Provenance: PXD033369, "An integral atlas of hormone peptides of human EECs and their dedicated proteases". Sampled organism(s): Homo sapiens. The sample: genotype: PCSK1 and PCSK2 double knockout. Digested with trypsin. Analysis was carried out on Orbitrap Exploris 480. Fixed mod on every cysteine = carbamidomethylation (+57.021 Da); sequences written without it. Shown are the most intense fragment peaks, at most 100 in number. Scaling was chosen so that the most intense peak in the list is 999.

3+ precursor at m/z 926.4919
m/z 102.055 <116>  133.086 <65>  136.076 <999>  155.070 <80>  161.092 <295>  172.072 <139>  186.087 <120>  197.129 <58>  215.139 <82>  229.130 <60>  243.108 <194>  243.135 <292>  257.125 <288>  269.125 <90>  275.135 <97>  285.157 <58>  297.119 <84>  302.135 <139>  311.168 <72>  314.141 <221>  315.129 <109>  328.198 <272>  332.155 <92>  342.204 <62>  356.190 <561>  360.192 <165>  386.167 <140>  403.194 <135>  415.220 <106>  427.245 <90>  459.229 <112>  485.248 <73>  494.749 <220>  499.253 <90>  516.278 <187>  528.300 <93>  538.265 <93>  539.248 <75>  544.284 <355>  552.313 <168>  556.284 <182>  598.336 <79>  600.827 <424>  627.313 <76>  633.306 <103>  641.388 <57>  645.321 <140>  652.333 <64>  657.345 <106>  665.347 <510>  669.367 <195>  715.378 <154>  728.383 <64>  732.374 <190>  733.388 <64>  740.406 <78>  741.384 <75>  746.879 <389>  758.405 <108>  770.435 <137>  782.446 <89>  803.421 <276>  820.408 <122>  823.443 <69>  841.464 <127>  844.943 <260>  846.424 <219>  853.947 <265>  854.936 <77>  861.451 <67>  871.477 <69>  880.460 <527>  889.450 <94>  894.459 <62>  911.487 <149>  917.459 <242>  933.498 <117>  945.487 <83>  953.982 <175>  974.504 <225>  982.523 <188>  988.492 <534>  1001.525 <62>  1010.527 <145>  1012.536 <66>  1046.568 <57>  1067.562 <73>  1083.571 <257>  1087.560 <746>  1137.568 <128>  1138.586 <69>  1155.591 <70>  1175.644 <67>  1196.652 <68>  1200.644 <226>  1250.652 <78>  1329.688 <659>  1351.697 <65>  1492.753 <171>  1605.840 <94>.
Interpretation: VGAGAPVYMAAVLEYLTAEILELAGNAA (0.99)
Modifications: none; Elemental formula: C126H201N29O39S; Mass error: +6.5 ppm; Bonds covered: 19 of 27; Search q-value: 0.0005; Measured neutral mass: 2776.454 Da
Explained peaks:
mz,ion
102.055,imm(E)
136.076,imm(Y)
161.092,y(2)
186.087,int. GAG
243.108,int. AGN
257.125,y(3)-H2O
275.135,y(3)
285.157,b(4)
302.135,int. TAE
315.129,y(4)-NH3
328.198,a(5)
332.155,y(4)
342.204,int. VLE
356.190,b(5)
360.192,int. PVY
386.167,y(5)-NH3
403.194,y(5)
415.220,int. LTAE
499.253,y(6)-NH3
516.278,y(6)
552.313,b(7)
627.313,y(7)-H2O
633.306,int. PVYMAA
645.321,y(7)
715.378,b(8)
741.384,y(8)-NH3
758.405,y(8)
846.424,b(9)
917.459,b(10)
982.523,y(10)-H2O
988.492,b(11)
1087.560,b(12)
1155.591,y(12)-NH3
1200.644,b(13)
1329.688,b(14)
1492.753,b(15)
1605.840,b(16)